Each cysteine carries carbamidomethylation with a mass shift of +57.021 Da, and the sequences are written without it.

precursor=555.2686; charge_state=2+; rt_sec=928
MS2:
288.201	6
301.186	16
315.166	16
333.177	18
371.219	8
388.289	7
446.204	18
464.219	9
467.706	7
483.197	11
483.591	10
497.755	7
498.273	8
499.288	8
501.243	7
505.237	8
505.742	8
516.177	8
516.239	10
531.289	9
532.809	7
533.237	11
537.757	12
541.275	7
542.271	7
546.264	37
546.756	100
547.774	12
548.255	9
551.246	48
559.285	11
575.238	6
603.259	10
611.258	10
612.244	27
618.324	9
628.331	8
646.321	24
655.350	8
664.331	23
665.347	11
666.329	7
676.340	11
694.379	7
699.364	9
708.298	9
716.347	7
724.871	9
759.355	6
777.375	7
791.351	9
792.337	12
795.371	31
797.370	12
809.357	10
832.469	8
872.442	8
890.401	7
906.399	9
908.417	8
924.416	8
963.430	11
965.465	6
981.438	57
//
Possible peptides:
1. KGEMLSMEGK (confident, 99%)
Mods: none
Mass error: -2.7 ppm
Share of listed intensity explained: 53%
Backbone bonds with an ion: 9 of 9
Source protein: Large ribosomal subunit assembly factor BipA (bipA, A0A444W4A9)
Protein positions: 421-430
Neutral mass: 1108.523 Da
Order taken from the database: none
Fragment matches: 333.177 -> y_3 +EGK, 464.219 -> y_4 +M, 551.246 -> y_5 +S, 664.331 -> y_6 +L, 795.371 -> y_7 +M, 924.416 -> y_8 +E, 981.438 -> y_9 +G, 315.166 -> b_3 +KGE, 446.204 -> b_4 +M, 559.285 -> b_5 +L, 646.321 -> b_6 +S, 906.399 -> b_8 +ME, 963.430 -> b_9 +G, 533.237 -> y_5-H2O, 541.275 -> b_5-H2O, 542.271 -> b_5-NH3, 759.355 -> b_7-H2O, 618.324 -> a_6, 546.264 -> p-H2O++, 546.756 -> p-NH3++

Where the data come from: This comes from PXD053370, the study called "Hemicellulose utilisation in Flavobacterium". The biological material was derived from Flavobacterium sp. F52. The sample: strain: DSM2064 (UW101); material: whole cells; medium: minimal A medium with xyloglucan. The digest was prepared with trypsin. The peptides were measured on Orbitrap Fusion.